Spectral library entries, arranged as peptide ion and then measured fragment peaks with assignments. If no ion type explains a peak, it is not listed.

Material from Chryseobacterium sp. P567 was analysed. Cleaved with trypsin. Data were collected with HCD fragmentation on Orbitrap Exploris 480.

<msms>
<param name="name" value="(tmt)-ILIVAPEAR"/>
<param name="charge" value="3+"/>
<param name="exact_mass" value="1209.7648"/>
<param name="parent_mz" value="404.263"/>
<moz>112.087 141.102 143.118 158.092 169.097 171.113 175.119 199.107 209.092 227.102 229.129 230.170 236.629 246.156 272.147 280.129 298.139 315.259 343.254 357.188 358.171 375.198 428.342 454.240 455.224 456.338 472.251 525.276 526.260 541.427 543.288 569.422 640.494 642.356 668.490 739.528</moz>
<rel_int>16 35 39 58 23 15 193 63 45 81 53 128 373 466 13 10 71 89 350 29 15 194 52 19 82 951 744 11 27 91 308 999 23 140 287 24</rel_int>
<annotation>"imm. R-17" "internal AP-28" "internal VA-28" "y1-17" "internal AP" "internal VA" "y1" "internal PE-28" "internal PE-18" "internal PE" "y2-17" "tag ion" "y4(2+)" "y2" "y5(2+)" "internal APE-18" "internal APE" "a1" "b1" "y3-18" "y3-17" "y3" "a2" "y4-18" "y4-17" "b2" "y4" "y5-18" "y5-17" "a3" "y5" "b3" "a4" "y6" "b4" "b5"</annotation>
</msms>
Estimated confidence: 0.99

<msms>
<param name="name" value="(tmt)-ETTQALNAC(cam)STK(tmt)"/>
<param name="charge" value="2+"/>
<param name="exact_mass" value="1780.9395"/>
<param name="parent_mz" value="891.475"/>
<moz>230.170 331.218 359.213 376.276 402.198 432.266 460.261 477.323 533.312 543.296 561.308 564.355 661.373 671.355 689.367 724.387 732.408 760.404 795.422 845.488 873.484 882.471 882.964 909.465 987.530 1022.550 1058.566 1093.586 1190.601 1204.619 1218.599 1221.645 1305.636 1322.693 1388.675 1406.680 1423.739</moz>
<rel_int>999 214 514 442 39 124 332 216 91 52 330 369 211 103 694 498 134 806 425 69 526 354 738 693 392 454 287 521 50 65 119 233 106 219 48 112 296</rel_int>
<annotation>"tag ion" "a1" "b1" "y1" "internal TTQA" "a2" "b2" "y2" "a3" "b3-18" "b3" "y3" "a4" "b4-18" "b4" "y4" "a5" "b5" "y5" "a6" "b6" "parent-18(2+)" "parent-17(2+)" "y6" "b7" "y7" "b8" "y8" "a9" "y9-17" "b9" "y9" "b10" "y10" "b11-18" "b11" "y11"</annotation>
</msms>
Estimated confidence: 0.99

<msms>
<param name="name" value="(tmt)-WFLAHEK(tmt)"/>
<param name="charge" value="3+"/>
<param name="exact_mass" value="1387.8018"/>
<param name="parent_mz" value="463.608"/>
<moz>110.071 120.081 181.108 209.103 230.170 239.114 249.098 267.108 321.692 357.211 376.276 388.254 416.249 442.753 487.309 505.318 507.273 535.322 563.317 642.377 648.407 676.401 713.414 719.443 747.438 826.496</moz>
<rel_int>999 40 25 43 197 26 12 30 295 34 329 32 176 36 59 622 13 70 519 178 59 405 81 44 398 14</rel_int>
<annotation>"imm. H" "imm. F" "internal AH-28" "internal AH" "tag ion" "internal HE-28" "internal HE-18" "internal HE" "y3(2+)" "y4(2+)" "y1" "a1" "b1" "b5(2+)" "y2-18" "y2" "b6(2+)" "a2" "b2" "y3" "a3" "b3" "y4" "a4" "b4" "y5"</annotation>
</msms>
Estimated confidence: 0.99

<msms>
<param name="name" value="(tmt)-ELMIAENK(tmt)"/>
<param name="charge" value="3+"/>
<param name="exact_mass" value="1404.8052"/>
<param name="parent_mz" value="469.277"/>
<moz>157.133 173.092 185.129 201.087 230.170 245.663 331.218 359.213 376.276 444.302 472.297 490.319 575.343 601.351 602.336 603.337 619.361 672.385 673.372 688.427 690.399 716.421 787.458 803.481 916.497</moz>
<rel_int>11 82 15 79 264 17 28 154 237 65 551 419 95 86 73 999 258 25 29 52 198 333 99 13 18</rel_int>
<annotation>"internal IA-28" "internal AE-28" "internal IA" "internal AE" "tag ion" "y2(2+)" "a1" "b1" "y1" "a2" "b2" "y2" "a3" "y3-18" "y3-17" "b3" "y3" "y4-18" "y4-17" "a4" "y4" "b4" "b5" "y5" "b6"</annotation>
</msms>
Estimated confidence: 0.99